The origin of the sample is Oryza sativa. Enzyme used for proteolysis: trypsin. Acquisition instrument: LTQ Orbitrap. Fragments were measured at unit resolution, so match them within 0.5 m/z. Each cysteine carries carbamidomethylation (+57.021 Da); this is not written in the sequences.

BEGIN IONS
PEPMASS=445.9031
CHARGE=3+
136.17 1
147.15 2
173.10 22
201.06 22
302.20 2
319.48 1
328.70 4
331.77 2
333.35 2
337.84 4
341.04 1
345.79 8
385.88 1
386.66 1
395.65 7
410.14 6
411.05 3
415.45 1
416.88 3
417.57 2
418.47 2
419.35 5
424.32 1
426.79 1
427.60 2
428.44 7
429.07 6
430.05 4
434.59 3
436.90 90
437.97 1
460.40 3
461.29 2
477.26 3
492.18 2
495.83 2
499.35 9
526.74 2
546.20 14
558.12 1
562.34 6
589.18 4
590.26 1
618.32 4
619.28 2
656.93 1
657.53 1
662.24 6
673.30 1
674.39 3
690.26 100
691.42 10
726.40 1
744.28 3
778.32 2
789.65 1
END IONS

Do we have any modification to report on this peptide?
No, nothing to report.

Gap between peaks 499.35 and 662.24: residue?
gap=162.89; residue=tyrosine (Y); residue mass=163.06

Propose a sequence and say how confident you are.
  KLDAAYQEAQAK | 0.99

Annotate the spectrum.
546.20 = y5+; 674.39 = y6+; 337.84 = y6++; 419.35 = y7++; 499.35 = b5+; 662.24 = b6+; 331.77 = b6++; 395.65 = b7++; 460.40 = b8++; 495.83 = b9++; 201.06 = y2-NH3+

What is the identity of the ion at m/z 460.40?
At m/z 460.40 the ion is b8++, which denotes the first 8 residues (KLDAAYQE), charge 2+.

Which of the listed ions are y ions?
y5, y6 and y7.